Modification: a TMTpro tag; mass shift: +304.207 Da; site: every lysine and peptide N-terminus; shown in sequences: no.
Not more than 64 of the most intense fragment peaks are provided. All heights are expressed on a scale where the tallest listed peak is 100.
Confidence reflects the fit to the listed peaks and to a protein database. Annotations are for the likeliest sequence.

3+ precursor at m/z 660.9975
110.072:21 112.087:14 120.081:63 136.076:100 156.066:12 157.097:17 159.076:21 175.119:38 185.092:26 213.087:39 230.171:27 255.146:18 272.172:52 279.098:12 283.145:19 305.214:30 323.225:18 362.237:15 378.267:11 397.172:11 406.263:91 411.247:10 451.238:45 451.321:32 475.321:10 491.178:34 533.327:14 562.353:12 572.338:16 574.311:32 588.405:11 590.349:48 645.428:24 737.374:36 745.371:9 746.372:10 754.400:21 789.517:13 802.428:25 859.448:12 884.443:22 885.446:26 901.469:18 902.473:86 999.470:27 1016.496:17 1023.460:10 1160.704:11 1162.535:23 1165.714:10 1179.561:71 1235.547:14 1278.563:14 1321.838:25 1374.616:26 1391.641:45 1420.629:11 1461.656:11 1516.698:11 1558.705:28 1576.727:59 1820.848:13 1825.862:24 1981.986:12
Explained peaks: y1+ +R 175.12, y2+ +P 272.17, y5+ +YYR 754.40, y6+ +F 901.47, y6++ 451.24, y7+ +D 1016.50, y8+ +Y 1179.56, y10+ +PD 1391.64, b1+ +T 406.26, b3+ +PS 590.35, b5+ +PD 802.43, y2-NH3+ 255.15, y3-NH3+ 411.25, y4-NH3+ 574.31, y5-NH3+ 737.37, y6-NH3+ 884.44, y7-NH3+ 999.47, y8-NH3+ 1162.54, y10-NH3+ 1374.62, y11-NH3+ 1461.66, y12-NH3+ 1558.71, b3-H2O+ 572.34, a1+ 378.27, a2+ 475.32, a3+ 562.35, internal-PS-CO 157.10, internal-PS 185.09, internal-PD 213.09, internal-DY 279.10, internal-PSPD 397.17, internal-PDYD 491.18, imm(R-NH3) 112.09, imm(F) 120.08, imm(Y) 136.08, cleaved tag 305.21
Possible peptides: {"TPSPDYDFYYRPR": 0.99}
Modifications: only the fixed ones
Formula: C86[13C]7H130N20[15N]2O26
Mass error: +0.2 ppm
Matched intensity: 65%
Bond coverage: 8 of 12
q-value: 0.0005
Source protein: Titin (TTN, Q8WZ42)
Residues: 32998-33010
Protein's organism: Homo sapiens
Residues the ladder does not order: P2-S3, P4-D5, Y9-R11

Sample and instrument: The biological material was derived from Homo sapiens. Protein cleavage by trypsin. MS instrument: Q Exactive HF-X. Charge deconvolution was applied to those fragments whose charge was readable.